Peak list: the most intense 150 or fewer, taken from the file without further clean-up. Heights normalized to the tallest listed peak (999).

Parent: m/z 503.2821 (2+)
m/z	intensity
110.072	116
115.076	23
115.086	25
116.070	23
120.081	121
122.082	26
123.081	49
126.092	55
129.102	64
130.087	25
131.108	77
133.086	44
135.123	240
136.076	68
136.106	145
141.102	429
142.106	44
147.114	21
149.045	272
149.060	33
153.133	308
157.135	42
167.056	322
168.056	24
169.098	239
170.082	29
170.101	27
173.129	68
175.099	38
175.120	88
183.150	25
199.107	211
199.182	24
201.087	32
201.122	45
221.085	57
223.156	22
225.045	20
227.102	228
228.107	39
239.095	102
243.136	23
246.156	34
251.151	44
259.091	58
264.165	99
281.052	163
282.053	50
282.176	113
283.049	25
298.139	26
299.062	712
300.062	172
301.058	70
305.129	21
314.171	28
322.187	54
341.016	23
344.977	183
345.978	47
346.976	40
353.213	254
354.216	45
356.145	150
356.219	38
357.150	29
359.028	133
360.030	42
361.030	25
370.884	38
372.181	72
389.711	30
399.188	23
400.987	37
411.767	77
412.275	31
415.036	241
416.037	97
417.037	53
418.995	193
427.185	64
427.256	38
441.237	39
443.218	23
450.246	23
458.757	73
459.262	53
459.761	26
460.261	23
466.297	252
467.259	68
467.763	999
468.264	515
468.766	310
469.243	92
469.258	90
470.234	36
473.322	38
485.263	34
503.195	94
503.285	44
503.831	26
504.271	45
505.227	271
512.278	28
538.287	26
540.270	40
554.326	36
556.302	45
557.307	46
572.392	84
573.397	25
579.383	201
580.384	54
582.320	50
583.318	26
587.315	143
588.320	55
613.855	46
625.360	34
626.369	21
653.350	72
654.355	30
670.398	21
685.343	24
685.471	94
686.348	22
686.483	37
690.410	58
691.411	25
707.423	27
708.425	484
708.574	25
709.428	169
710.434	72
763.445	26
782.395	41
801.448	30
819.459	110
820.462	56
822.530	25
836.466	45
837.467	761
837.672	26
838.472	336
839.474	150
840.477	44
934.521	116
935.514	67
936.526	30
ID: APEEILAEK[Label:13C(6)]
Confidence: confident
Matched intensity: 55%
Backbone bonds with an ion: 8 of 8
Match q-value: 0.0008
Precursor neutral mass: 1004.550 Da
Order not shown by the fragments: none
Fragment ions: y1-18 (135.123) | y1-17 (136.106) | a2 (141.102) | a2 isotope (142.106) | y1 (153.133) | b2 (169.098) | b2 isotope (170.101) | PE-28 internal (199.107) | AE internal (201.087) | PE internal (227.102) | PE internal isotope (228.107) | EI internal (243.136) | EE internal (259.091) | y2-18 (264.165) | y2 (282.176) | b3 (298.139) | LAE internal (314.171) | y3 (353.213) | y3 isotope (354.216) | PEE internal (356.145) | EIL internal (356.219) | PEE internal isotope (357.150) | a4 (399.188) | b4 (427.185) | EILA internal (427.256) | y8-18^2+ (458.757) | y8-18^2+ isotope (459.262) | y8-18^2+ 2nd isotope (459.761) | y8-18^2+ 3rd isotope (460.261) | y4 (466.297) | y8^2+ (467.763) | y8^2+ isotope (468.264) | y8^2+ 2nd isotope (468.766) | EEIL internal (485.263) | parent^2+ (503.285) | b5 (540.270) | y5 (579.383) | y5 isotope (580.384) | a6 (625.360) | a6 isotope (626.369) | b6 (653.350) | b6 isotope (654.355) | y6-18 (690.410) | y6-18 isotope (691.411) | y6 (708.425) | y6 isotope (709.428) | y6 2nd isotope (710.434) | y7-18 (819.459) | y7-18 isotope (820.462) | y7 (837.467) | y7 isotope (838.472) | y7 2nd isotope (839.474) | y7 3rd isotope (840.477) | y8 (934.521)

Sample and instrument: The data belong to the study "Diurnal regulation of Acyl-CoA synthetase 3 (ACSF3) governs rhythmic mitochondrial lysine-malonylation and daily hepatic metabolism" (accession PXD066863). This sample is of Mus musculus origin. Recorded for this sample: material: liver; genotype: Acsf3 knockdown (sh-Acsf3); time: 21 hour; extract: anti-malonyl-lysine antibody enrichment; spike-in: heavy SILAC liver reference mix. The digest was prepared with trypsin. MS/MS on Orbitrap Exploris 480, fragmentation by HCD.